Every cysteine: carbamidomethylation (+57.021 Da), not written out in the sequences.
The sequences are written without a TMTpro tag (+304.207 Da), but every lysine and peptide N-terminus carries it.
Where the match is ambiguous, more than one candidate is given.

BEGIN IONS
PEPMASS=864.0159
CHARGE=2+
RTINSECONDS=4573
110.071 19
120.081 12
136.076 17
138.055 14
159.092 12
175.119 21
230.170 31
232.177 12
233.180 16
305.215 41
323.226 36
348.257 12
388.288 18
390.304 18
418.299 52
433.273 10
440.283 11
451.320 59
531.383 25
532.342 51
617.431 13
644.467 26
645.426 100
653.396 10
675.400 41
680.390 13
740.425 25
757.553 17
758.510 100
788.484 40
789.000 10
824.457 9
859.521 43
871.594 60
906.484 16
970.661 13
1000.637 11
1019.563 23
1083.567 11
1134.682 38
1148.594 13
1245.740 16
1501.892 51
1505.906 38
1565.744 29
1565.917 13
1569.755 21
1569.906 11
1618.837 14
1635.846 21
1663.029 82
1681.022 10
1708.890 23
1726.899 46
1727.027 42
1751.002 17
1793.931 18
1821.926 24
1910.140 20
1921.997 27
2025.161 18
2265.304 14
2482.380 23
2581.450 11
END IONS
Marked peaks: 451.320 = y1+ +K, 1083.567 = y6+, 418.299 = b1+ +I, 531.383 = b2+ +L, 644.467 = b3+ +L, 757.553 = b4+ +L, 871.594 = b5+ +N, 1000.637 = b6+ +E, 906.484 = y5-CH4SO+, 1019.563 = y6-CH4SO+, 1245.740 = y8-CH4SO+, 390.304 = a1+, 1727.027 = precursor+, 305.215 = intact tag
First choice: ILLLNEM(ox)EK
Posterior probability: 99%
PTMs: oxidation on M7
Molecular formula: C65[13C]14H137N13[15N]4O22S
Theoretical neutral mass: 1726.0196 Da
Precursor mass error: -1.4 ppm
Intensity explained: 25%
Cleavages seen: 7 of 8
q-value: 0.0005
Protein: Glycogen debranching enzyme (Agl, A6HVA9)
Location: 9-17
Observed mass: 1726.017 Da
Order not shown by the fragments: M7-E8

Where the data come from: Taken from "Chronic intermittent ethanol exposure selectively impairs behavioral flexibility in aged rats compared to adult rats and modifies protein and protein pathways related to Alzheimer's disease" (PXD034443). The analysed material came from Rattus norvegicus. Recorded for this sample: material: hippocampus; time: aged (70 weeks old at start); tmt mix: ethanol gavage and water gavage rats; fraction: 14. The protein sample was treated with trypsin for digestion. MS used: Q Exactive HF.